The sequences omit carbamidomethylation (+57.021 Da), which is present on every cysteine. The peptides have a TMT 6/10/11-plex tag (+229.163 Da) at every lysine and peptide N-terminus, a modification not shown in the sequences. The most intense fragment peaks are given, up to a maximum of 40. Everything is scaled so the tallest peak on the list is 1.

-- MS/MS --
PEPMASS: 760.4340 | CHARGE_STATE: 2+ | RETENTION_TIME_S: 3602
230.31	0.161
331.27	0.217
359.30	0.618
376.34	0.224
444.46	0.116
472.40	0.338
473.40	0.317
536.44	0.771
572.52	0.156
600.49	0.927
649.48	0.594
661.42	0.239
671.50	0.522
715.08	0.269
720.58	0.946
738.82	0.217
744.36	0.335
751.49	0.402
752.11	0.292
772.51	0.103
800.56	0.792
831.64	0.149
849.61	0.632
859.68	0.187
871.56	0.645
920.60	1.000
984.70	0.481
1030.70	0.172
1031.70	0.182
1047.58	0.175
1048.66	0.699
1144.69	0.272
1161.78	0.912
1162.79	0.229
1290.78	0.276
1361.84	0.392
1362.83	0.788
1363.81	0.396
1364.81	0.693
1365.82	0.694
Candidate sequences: {"ELQAEALCK": 0.99}
Mods: only the fixed ones
Monoisotopic mass: 1518.8482 Da
Mass error: +3.5 ppm
Explained intensity: 69%
Backbone bonds with an ion: 8 of 8
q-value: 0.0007
Protein's organism: Mus musculus
Observed mass: 1518.853 Da
Order taken from the database: none
Labelled peaks: y6 (920.60), y4 (720.58), b3 (600.49), y8 (1161.78), b5 (800.56), y2 (536.44), y7 (1048.66), b6 (871.56), y5 (849.61), b1 (359.30), y3 (649.48), b4 (671.50), b7 (984.70), precursor-H2O^2 (751.49), b2 (472.40), b8 (1144.69), y8 M+1 (1162.79), y1 (376.34), a1 (331.27), y7-NH3 (1031.70), y7-H2O (1030.70), a3 (572.52), y5-H2O (831.64), a2 (444.46), a5 (772.51)

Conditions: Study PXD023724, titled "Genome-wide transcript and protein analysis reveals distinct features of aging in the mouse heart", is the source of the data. The sample analysed here came from Mus musculus. Recorded for this sample: strain: Diversity Outbred; material: heart; mixed in run: 10 mice of ages 6, 12 and 18 months, both sexes. Proteolytic enzyme: trypsin. The instrument in this experiment was Orbitrap Fusion; ions were fragmented by CID. MS2 resolution: low (0.5 m/z tolerance).